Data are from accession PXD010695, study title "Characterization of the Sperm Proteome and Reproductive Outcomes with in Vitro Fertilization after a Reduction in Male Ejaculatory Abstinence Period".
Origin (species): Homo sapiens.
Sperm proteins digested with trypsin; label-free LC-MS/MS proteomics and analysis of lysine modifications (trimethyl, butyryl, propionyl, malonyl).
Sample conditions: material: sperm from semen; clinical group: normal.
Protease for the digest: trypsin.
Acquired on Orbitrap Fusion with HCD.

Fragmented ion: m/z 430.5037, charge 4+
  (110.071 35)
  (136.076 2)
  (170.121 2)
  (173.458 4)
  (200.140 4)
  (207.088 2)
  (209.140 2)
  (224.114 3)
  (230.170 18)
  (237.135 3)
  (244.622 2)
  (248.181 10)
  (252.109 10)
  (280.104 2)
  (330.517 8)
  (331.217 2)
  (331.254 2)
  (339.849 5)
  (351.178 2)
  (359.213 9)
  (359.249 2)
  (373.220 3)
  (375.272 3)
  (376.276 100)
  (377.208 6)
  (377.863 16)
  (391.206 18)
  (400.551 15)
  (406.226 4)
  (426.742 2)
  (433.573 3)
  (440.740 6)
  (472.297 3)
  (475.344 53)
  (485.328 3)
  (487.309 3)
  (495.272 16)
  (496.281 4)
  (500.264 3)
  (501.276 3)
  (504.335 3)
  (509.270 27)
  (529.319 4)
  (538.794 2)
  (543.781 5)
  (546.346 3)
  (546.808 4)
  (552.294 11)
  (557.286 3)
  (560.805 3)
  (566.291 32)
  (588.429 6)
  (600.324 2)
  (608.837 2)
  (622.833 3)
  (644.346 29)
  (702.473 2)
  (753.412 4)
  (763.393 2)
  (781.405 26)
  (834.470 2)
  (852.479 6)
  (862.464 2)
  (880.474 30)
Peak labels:
376.276: y1 +K(tmt)
475.344: y2 +V
588.429: y3 +L
702.473: y4 +N
359.213: b1 +(tmt)-E
472.297: b2 +L
529.319: b3 +G
644.346: b4 +D
781.405: b5 +H
391.206: b5^2+
880.474: b6 +V
440.740: b6^2+
509.270: b7^2+ +H
339.849: b7^3+
566.291: b8^2+ +N
377.863: b8^3+
622.833: b9^2+ +L
359.249: y1-NH3
763.393: b5-H2O
862.464: b6-H2O
500.264: b7-H2O^2+
557.286: b8-H2O^2+
331.217: a1
753.412: a5
852.479: a6
209.140: internal-HV-CO
224.114: internal-HN-CO
237.135: internal-HV
252.109: internal-HN
351.178: internal-VHN
110.071: imm H
230.170: whole tag
Putative peptide: (tmt)-ELGDHVHNLVK(tmt)
Probability correct: 99%
Could also be: none close
Elemental formula: C71[13C]8H129N19[15N]2O21; Explained intensity: 77%; Bonds covered: 10 of 10; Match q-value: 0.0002; Protein: Ferritin, mitochondrial (FTMT, Q8N4E7); Protein positions: 207-217; Precursor neutral mass: 1717.986 Da